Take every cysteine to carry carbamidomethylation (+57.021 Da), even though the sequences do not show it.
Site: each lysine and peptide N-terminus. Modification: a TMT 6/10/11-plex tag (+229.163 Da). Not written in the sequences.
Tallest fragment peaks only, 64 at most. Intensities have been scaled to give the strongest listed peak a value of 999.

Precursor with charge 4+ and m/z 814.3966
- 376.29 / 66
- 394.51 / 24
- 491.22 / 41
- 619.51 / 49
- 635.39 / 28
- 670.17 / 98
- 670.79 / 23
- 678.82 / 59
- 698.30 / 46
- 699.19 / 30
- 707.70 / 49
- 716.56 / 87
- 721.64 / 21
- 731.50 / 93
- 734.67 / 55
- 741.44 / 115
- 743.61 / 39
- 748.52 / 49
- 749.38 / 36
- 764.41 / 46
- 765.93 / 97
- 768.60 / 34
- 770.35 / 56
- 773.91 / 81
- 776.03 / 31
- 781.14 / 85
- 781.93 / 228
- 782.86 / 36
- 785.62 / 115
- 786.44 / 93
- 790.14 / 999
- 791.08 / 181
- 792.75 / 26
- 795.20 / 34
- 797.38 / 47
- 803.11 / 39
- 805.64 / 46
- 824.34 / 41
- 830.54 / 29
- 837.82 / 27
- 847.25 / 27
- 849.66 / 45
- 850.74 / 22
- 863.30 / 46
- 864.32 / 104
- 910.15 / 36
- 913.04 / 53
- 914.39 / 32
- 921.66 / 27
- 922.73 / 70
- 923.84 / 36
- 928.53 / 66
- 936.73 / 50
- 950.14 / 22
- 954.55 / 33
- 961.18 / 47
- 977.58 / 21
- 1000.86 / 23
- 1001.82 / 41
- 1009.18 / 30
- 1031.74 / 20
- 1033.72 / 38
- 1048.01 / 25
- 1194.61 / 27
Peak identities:
376.29,y1
619.51,y3
670.17,b9-H3PO4^2
716.56,y10^2
731.50,y4-NH3 or b15^3
734.67,b10-H3PO4^2
741.44,b16-H3PO4^3
748.52,y4
773.91,b16^3
781.14,y11^2
790.14,precursor-H3PO4^4
849.66,y5
850.74,y5 isotope
1031.74,b14^2
First choice: AEKPSALNS[+79.9663]EEETHEQSTEQDK
Estimated probability: 0.60
Alternatives: AEKPSALNSEEET[+79.9663]HEQSTEQDK 0.15; AEKPSALNSEEETHEQS[+79.9663]TEQDK 0.10; AEKPS[+79.9663]ALNSEEETHEQSTEQDK 0.05
Organism: Mus musculus
Neutral mass: 3253.557 Da

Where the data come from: organism=Mus musculus. Striatum lysed in RIPA, acetone precipitated, reduced/alkylated, trypsin digested, TMT labelled and pooled; phosphopeptides enriched with Fe-NTA; nanoLC on PepMap C18 (240 min gradient), Orbitrap Fusion SPS-MS3. Sample details: material: striatum; treatment: L-DOPA; extract: phosphopeptide enrichment (Fe-NTA). Peptides were produced with trypsin as the protease. Spectra were acquired by CID fragmentation; the instrument was Orbitrap Fusion. Fragment masses are of low resolution, good to about 0.5 m/z.